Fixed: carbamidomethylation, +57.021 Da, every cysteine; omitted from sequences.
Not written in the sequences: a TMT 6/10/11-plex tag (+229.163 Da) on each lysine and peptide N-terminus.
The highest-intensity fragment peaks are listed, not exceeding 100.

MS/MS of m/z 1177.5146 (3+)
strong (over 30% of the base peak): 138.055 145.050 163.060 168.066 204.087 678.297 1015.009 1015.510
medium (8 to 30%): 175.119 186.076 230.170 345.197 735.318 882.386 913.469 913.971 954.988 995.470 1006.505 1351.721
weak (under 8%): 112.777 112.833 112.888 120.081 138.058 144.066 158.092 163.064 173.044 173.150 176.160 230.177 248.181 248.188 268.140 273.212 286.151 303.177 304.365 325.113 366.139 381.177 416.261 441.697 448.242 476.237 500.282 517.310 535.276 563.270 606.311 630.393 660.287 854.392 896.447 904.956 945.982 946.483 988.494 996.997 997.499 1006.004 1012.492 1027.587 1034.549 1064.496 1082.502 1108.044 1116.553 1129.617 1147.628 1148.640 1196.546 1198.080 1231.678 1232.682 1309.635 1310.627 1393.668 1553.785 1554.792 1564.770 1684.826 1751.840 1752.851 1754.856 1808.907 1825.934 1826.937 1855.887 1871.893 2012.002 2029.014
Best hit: DMSDGFISN(HexNAc2Hex8)LTIQR isolated at M+2, probability 0.90
Mods: an N-glycan of composition HexNAc2Hex8 on N9 | Elemental formula: C139[13C]4H235N22[15N]O76S | Theoretical neutral mass: 3527.5056 Da | Matched intensity: 73% | Protein match: Prolyl 4-hydroxylase subunit alpha-1 (P4HA1, P13674) | Position in protein: 105-118 | Neutral mass: 3529.522 Da (M+2 peak) | Stretches of unproven order: none
Assignments: 120.081: immonium F | 138.055: ox HexNAc fragment | 144.066: ox HexNAc fragment | 158.092: y(1)-NH3 | 168.066: ox HexNAc-2H2O | 175.119: y(1) | 186.076: ox HexNAc-H2O | 204.087: ox HexNAc | 230.170: cleaved tag | 286.151: y(2)-NH3 | 303.177: y(2) | 345.197: b(1) | 366.139: ox HexHexNAc | 416.261: y(3) | 448.242: a(2) | 476.237: b(2) | 500.282: y(4)-NH3 | 517.310: y(4) | 535.276: a(3) | 563.270: b(3) | 630.393: y(5) | 660.287: b(4)-H2O | 678.297: b(4) | 735.318: b(5) | 854.392: a(6) | 882.386: b(6) | 913.469: Y0^2 | 913.971: Y0^2+i | 995.470: b(7) | 1015.009: Y1^2 | 1015.510: Y1^2+i | 1064.496: b(8)-H2O | 1082.502: b(8) | 1116.553: Y2^2 | 1148.640: y(10) | 1196.546: b(9) | 1309.635: b(10) | 1310.627: b(10)+i | 1825.934: Y0 | 1826.937: Y0+i | 2029.014: Y1

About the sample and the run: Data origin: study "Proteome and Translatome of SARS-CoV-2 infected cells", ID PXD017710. Species: Homo sapiens. Conditions of this sample: run type: fraction series; material: cells; fraction: 4. Proteolysis: trypsin. Tandem mass spectra were obtained on Q Exactive HF by means of HCD fragmentation.